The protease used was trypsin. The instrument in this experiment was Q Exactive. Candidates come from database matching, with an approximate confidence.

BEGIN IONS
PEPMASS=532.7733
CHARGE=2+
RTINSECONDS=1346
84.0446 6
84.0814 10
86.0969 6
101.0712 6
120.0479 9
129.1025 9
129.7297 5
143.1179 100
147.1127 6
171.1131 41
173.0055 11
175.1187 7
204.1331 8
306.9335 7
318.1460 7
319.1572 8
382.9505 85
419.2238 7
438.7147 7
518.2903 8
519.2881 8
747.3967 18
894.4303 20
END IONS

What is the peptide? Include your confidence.
AVM(+15.99)TQVTNGK
Conf.: confident

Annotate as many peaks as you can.
84.0446: imm(Q-NH3), 84.0814: imm(K-NH3), 101.0712: imm(Q), 129.1025: y1-H2O, 143.1179: a2, 147.1127: y1, 171.1131: b2, 204.1331: y2, 318.1460: b3, 419.2238: y4, 438.7147: y8-H2O^2+, 518.2903: y5, 747.3967: y7, 894.4303: y8

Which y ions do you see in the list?
y1, y2, y4, y5, y7 and y8.

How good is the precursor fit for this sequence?
The m/z calculates to 532.7739, so the error is -1.1 ppm.

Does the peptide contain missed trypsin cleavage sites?
Missed sites: 0.

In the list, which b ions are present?
b2 and b3.